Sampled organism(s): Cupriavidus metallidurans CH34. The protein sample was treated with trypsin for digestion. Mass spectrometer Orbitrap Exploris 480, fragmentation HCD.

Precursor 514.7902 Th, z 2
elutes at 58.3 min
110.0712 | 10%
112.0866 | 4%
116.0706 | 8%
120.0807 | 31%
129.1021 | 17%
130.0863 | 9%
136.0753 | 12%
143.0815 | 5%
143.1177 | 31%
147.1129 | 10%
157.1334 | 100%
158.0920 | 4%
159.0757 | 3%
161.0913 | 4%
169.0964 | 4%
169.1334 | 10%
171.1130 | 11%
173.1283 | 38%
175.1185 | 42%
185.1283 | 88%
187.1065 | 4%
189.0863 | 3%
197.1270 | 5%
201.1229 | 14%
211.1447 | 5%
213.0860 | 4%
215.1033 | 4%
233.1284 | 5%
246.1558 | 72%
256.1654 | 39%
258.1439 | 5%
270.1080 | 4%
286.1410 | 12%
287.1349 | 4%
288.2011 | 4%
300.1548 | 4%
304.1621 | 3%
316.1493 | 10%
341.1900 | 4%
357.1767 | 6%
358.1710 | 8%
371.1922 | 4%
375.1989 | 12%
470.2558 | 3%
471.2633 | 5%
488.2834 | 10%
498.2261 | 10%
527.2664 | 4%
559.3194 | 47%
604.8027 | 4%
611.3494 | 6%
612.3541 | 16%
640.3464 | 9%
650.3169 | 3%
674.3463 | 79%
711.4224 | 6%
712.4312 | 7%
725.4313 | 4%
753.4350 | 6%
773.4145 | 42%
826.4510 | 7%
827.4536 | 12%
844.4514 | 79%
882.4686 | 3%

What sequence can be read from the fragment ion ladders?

Given a precursor m/z of 514.7902 and a charge of 2+, the neutral mass equals 1027.566 Da.

y ladder (C-terminus first), start = water + proton (19.018):
y1 175.1185: +156.1007 = R
y2 304.1621: +129.0436 = E
y3 375.1989: +71.0368 = A
y4 488.2834: +113.0845 = L/I
y5 559.3194: +71.0360 = A
y6 674.3463: +115.0269 = D
y7 773.4145: +99.0682 = V
y8 844.4514: +71.0369 = A
From the last y ion to the whole peptide (MH+): 184.12 = maybe A + L/I; order not shown

b ladder as read from the N-terminus, with a proton (1.007) as the base:
b2 185.1283: +184.1210 = maybe A + L/I; order not shown
b3 256.1654: +71.0371 = A
b5 470.2558: +214.0904 = maybe D + V; order not shown

Result: [184.1210 Da]AVDALAER, incomplete where a mass is shown. Each L may be isoleucine.

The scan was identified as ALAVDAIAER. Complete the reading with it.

Gap 184.1210 -> AL (184.121)
Its calculated mass is 1027.566 Da, and the precursor gives 1027.566.

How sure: 0.99
Ion assignments:
m/z 175.1185: y(1) +R
m/z 304.1621: y(2) +E
m/z 375.1989: y(3) +A
m/z 488.2834: y(4) +I
m/z 559.3194: y(5) +A
m/z 674.3463: y(6) +D
m/z 773.4145: y(7) +V
m/z 844.4514: y(8) +A
m/z 185.1283: b(2) +AL
m/z 256.1654: b(3) +A
m/z 470.2558: b(5) +VD
m/z 158.0920: y(1)-17
m/z 287.1349: y(2)-17
m/z 358.1710: y(3)-17
m/z 157.1334: a(2)
m/z 143.1177: int(AV-28)
m/z 171.1130: int(AV)
m/z 187.1065: int(VD-28)
m/z 215.1033: int(VD)
m/z 286.1410: int(AVD)
m/z 300.1548: int(DAI)
m/z 357.1767: int(AVDA)
m/z 371.1922: int(DAIA)
m/z 112.0866: immonium R-17